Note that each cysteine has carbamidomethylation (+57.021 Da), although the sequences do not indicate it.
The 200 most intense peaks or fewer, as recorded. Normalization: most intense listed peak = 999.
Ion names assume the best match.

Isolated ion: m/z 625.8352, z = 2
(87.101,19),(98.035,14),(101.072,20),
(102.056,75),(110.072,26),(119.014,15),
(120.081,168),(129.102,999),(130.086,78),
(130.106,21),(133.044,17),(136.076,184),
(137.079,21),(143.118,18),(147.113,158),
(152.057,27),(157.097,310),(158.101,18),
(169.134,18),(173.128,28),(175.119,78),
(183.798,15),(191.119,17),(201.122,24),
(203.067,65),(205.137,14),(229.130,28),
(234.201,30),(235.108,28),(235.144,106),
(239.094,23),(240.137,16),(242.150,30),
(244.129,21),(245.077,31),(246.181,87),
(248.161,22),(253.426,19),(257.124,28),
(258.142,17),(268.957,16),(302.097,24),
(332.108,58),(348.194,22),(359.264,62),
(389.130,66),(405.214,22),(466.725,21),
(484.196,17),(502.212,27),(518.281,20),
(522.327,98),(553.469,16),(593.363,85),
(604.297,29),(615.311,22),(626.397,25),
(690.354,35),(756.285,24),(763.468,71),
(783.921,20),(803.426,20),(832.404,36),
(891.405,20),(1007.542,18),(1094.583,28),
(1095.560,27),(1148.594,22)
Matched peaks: 147.11 -> y1 +K, 246.18 -> y2 +V, 359.26 -> y3 +L, 522.33 -> y4 +Y, 593.36 -> y5 +A, 763.47 -> y7 +GI, 1007.54 -> y9 +DE, 1094.58 -> y10 +S, 157.10 -> b1 +[+43.0058]-I, 244.13 -> b2 +S, 130.09 -> y1-NH3, 129.10 -> a1, 203.07 -> internal SD, 235.11 -> internal AY, 242.15 -> internal GIA, 245.08 -> internal DE, 302.10 -> internal DEG, 332.11 -> internal SDE, 348.19 -> internal IAY, 389.13 -> internal SDEG, 405.21 -> internal GIAY, 102.06 -> immonium E, 136.08 -> immonium Y, 130.11 -> a1 isotope, 137.08 -> immonium Y isotope, 158.10 -> b1 isotope
ID: [+43.0058]-ISDEGIAYLVK
Confidence: confident, 99%
From protein: Replication factor C subunit 4 (RFC4, P35249)
Protein positions: 222-232
Organism: Homo sapiens

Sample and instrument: Source species: Homo sapiens. Conditions of this sample: material: lung tissue; clinical group: lung squamous cell carcinoma tumor; method: label-free LC-MS/MS, Q Exactive, basic reversed-phase fractionation; fraction: bRPLC fraction 04. Digestion protease: trypsin. How were the ions fragmented? By HCD.